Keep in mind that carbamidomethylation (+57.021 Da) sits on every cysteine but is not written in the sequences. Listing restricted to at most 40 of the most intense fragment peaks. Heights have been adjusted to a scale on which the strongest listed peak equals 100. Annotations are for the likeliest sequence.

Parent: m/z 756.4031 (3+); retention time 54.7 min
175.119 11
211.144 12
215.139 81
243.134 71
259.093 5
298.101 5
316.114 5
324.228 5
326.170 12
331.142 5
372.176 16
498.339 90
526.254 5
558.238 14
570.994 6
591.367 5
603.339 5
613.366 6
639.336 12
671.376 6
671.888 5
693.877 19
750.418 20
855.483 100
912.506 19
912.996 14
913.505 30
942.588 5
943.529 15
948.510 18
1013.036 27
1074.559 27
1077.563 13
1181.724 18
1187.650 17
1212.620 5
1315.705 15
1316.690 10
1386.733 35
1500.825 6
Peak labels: 175.12 y1+; 211.14 int. PL; 215.14 a2+; 243.13 b2+; 259.09 int. EE; 298.10 int. EAD-H2O; 316.11 int. EAD; 324.23 int. PLI; 326.17 int. DPL; 372.18 b3+; 498.34 y4+; 558.24 b5+; 613.37 y5+; 693.88 y12++; 750.42 y13++; 855.48 y15++; 913.00 y16++; 913.51 y16++ iso1; 943.53 y8+; 948.51 y17++; 1013.04 y18++; 1074.56 y9+; 1077.56 y19++; 1187.65 y10+; 1315.71 y11+; 1386.73 y12+
Interpretation: LEEADPLIAQLMSDKDPILR
Confidence: very high
Other possibilities: n/a
Formula: C99H167N25O33S | Theoretical neutral mass: 2266.1879 Da | Matched intensity: 86% | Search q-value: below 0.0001 | Organism: Nezara viridula

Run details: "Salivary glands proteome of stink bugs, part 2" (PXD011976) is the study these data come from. The biological source of the sample is Nezara viridula. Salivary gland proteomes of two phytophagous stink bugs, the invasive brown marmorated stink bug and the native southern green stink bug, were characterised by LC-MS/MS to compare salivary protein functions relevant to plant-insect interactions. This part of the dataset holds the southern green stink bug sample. Sample conditions: material: salivary glands; sex and stage: mature female; extract: soluble protein extract, trypsin digest. The digestion used trypsin. Instrument used: Q Exactive Plus.